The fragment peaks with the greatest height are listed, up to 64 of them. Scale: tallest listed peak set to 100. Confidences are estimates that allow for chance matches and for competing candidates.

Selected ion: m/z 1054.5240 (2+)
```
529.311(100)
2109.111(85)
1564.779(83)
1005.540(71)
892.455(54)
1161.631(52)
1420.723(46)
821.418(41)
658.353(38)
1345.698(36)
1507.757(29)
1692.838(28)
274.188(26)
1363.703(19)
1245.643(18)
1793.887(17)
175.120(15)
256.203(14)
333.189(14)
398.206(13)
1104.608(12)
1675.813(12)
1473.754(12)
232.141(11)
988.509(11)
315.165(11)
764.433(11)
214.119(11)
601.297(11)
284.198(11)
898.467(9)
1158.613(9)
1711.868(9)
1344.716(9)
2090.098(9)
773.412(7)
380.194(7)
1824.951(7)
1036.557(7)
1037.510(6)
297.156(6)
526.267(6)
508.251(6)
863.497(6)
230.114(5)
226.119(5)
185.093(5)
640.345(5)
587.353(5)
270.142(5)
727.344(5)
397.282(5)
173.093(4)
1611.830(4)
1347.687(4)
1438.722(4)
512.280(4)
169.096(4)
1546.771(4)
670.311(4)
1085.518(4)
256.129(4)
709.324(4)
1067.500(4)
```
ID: AAATTQGSGW(ox)GVLAYEPVTGR, 75%; else something unlisted, 25%
Peak identities:
```
529.311(100) = y5
2109.111(85) = unassigned
1564.779(83) = y15
1005.540(71) = y9
892.455(54) = y8
1161.631(52) = y11
1420.723(46) = y13
821.418(41) = y7
658.353(38) = y6
1345.698(36) = y12-H2O
1507.757(29) = y14
1692.838(28) = y16
274.188(26) = unassigned
1363.703(19) = y12
1245.643(18) = unassigned
1793.887(17) = y17
175.120(15) = y1
256.203(14) = unassigned
333.189(14) = y3
398.206(13) = b5-H2O
1104.608(12) = y10
1675.813(12) = y16-NH3
1473.754(12) = unassigned
232.141(11) = y2
988.509(11) = y9-NH3
315.165(11) = b4
764.433(11) = unassigned
214.119(11) = b3
601.297(11) = b7
284.198(11) = int(VLA)
898.467(9) = unassigned
1158.613(9) = unassigned
1711.868(9) = unassigned
1344.716(9) = unassigned
2090.098(9) = unassigned
773.412(7) = unassigned
380.194(7) = unassigned
1824.951(7) = unassigned
1036.557(7) = unassigned
1037.510(6) = unassigned
297.156(6) = b4-H2O
526.267(6) = b6-H2O
508.251(6) = unassigned
863.497(6) = unassigned
230.114(5) = int(TQ)
226.119(5) = unassigned
185.093(5) = unassigned
640.345(5) = y6-H2O
587.353(5) = unassigned
270.142(5) = unassigned
727.344(5) = b9-H2O
397.282(5) = unassigned
173.093(4) = int(AT)
1611.830(4) = unassigned
1347.687(4) = unassigned
1438.722(4) = unassigned
512.280(4) = y5-NH3
169.096(4) = unassigned
1546.771(4) = y15-H2O
670.311(4) = b8-H2O
1085.518(4) = unassigned
256.129(4) = unassigned
709.324(4) = unassigned
1067.500(4) = unassigned
```

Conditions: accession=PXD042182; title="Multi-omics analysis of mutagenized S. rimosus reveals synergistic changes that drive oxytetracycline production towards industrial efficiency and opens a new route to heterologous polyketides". Organism: Streptomyces rimosus subsp. rimosus. Conditions of this sample: material: cells. The protease here was trypsin. Instrument: Q Exactive HF. Fragment peaks have been charge-reduced to 1+ wherever their charge could be determined.